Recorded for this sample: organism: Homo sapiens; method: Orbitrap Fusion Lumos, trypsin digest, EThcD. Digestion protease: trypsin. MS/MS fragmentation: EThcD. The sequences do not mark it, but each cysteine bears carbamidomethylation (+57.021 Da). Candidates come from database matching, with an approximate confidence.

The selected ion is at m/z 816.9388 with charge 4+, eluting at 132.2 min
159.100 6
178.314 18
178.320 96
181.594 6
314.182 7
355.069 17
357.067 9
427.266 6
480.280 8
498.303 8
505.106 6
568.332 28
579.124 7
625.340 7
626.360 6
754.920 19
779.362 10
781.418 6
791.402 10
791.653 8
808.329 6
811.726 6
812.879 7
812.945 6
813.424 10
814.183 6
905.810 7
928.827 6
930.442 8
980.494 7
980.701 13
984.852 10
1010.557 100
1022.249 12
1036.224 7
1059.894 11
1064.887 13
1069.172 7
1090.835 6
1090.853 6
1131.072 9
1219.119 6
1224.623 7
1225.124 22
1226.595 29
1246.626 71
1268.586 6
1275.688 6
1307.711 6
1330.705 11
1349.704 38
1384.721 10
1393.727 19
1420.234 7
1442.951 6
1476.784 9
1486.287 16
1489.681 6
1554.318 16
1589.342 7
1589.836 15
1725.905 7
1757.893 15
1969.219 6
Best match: AGPALAAGCTM[+15.9949]VIKPASQTPFSALALVELAHR (prob. 0.90)
Modified residues: oxidation on M11 | Calculated mass: 3263.7159 Da | Matched intensity: 45% | Bonds covered: 11 of 31 | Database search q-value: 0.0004 | Stretches of unproven order: G2-A4, A7-G8, C9-I13, K14-Q18, T19-A23, L24-V27, L29-H31
Annotation:
  159.100 z1
  314.182 c4
  427.266 c5
  480.280 z4
  498.303 c6
  568.332 c7-H
  625.340 y5
  626.360 c8
  754.920 z14 2+
  928.827 y26 3+
  984.852 z28 3+
  1010.557 z19 2+
  1059.894 z31 3+
  1131.072 c23 2+
  1246.626 c13
  1384.721 z26 2+
  1393.727 c28 2+
  1420.234 z27 2+
  1476.784 z28 2+
  1554.318 c31 2+
  1589.342 z31 2+
  1589.836 z31 2+ isotope
  1757.893 c18